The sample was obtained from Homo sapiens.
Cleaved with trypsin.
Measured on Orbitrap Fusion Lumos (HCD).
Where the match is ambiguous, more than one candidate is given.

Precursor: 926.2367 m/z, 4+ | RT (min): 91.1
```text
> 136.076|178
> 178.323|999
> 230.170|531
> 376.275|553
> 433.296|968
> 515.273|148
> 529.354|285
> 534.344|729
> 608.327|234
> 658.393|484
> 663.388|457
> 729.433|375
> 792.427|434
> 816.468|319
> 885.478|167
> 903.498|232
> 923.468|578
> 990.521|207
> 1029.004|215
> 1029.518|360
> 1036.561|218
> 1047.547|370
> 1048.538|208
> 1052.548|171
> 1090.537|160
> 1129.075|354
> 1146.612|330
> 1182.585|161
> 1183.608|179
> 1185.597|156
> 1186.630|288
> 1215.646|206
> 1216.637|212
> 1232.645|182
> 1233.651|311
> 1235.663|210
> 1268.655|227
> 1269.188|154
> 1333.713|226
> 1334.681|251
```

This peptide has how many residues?
29 amino acid residues.

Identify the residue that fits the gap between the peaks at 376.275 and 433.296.
The distance between the peaks is 57.021, which fits the residue mass of glycine (G), 57.021.

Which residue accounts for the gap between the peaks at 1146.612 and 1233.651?
Gap of 87.039 observed, consistent with residue mass 87.032 for serine (S).

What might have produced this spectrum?
(tmt)-SLVEASSSGVSVLSLC(cam)EK(tmt)GDAMIMEETGK(tmt) (confidence 99%)

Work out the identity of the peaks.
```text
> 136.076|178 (?)
> 178.323|999 (?)
> 230.170|531 (intact tag)
> 376.275|553 (y1)
> 433.296|968 (y2)
> 515.273|148 (?)
> 529.354|285 (b3)
> 534.344|729 (y3)
> 608.327|234 (?)
> 658.393|484 (b4)
> 663.388|457 (y4)
> 729.433|375 (b5)
> 792.427|434 (y5)
> 816.468|319 (b6)
> 885.478|167 (b7-H2O)
> 903.498|232 (b7)
> 923.468|578 (y6)
> 990.521|207 (b8)
> 1029.004|215 (y14++)
> 1029.518|360 (?)
> 1036.561|218 (y7)
> 1047.547|370 (b9)
> 1048.538|208 (?)
> 1052.548|171 (?)
> 1090.537|160 (?)
> 1129.075|354 (y16++)
> 1146.612|330 (b10)
> 1182.585|161 (?)
> 1183.608|179 (?)
> 1185.597|156 (y17++)
> 1186.630|288 (?)
> 1215.646|206 (b11-H2O)
> 1216.637|212 (?)
> 1232.645|182 (b20++)
> 1233.651|311 (b11)
> 1235.663|210 (?)
> 1268.655|227 (?)
> 1269.188|154 (?)
> 1333.713|226 (b22++)
> 1334.681|251 (?)
```

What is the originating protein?
Proliferation-associated protein 2G4 (PA2G4, Q9UQ80), residues 34 to 62.